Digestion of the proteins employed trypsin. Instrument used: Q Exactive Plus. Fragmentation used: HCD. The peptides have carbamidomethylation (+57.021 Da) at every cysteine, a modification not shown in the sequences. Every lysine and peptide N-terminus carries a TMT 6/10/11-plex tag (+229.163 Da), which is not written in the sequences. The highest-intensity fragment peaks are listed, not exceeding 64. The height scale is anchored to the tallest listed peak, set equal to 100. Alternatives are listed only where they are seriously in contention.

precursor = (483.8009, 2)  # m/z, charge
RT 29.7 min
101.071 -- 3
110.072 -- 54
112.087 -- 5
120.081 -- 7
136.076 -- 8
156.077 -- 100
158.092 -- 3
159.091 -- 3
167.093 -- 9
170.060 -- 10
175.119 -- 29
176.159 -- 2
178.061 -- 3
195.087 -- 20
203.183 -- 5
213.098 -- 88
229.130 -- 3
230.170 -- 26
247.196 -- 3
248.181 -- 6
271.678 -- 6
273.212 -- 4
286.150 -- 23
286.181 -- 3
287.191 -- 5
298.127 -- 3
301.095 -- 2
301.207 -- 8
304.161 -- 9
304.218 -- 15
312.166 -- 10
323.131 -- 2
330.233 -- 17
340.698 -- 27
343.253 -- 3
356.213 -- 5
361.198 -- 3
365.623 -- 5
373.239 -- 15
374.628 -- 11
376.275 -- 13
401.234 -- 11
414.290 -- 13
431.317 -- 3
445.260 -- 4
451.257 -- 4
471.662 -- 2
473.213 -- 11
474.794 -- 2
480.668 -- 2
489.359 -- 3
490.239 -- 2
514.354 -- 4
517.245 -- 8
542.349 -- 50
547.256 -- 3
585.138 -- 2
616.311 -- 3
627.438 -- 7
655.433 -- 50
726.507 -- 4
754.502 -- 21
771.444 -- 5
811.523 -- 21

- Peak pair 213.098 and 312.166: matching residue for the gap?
  They sit 99.068 apart, and that matches valine (V) (residue mass 99.068).

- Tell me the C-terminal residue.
  Histidine, H.

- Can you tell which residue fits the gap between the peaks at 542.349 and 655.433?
  A difference of 113.084 is observed; it matches leucine or isoleucine (L/I), residue mass 113.084.

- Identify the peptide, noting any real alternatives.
  ALQLVGH
How sure: secure

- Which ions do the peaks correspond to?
  156.08 is y1 +H | 213.10 is y2 +G | 312.17 is y3 +V | 301.21 is b1 +A | 414.29 is b2 +L | 542.35 is b3 +Q | 655.43 is b4 +L | 754.50 is b5 +V | 811.52 is b6 +G | 195.09 is y2-H2O | 273.21 is a1 | 514.35 is a3 | 627.44 is a4 | 726.51 is a5 | 474.79 is p-H2O^2+ | 101.07 is Q immonium | 110.07 is H immonium | 230.17 is tag ion

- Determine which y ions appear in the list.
  y1, y2 and y3.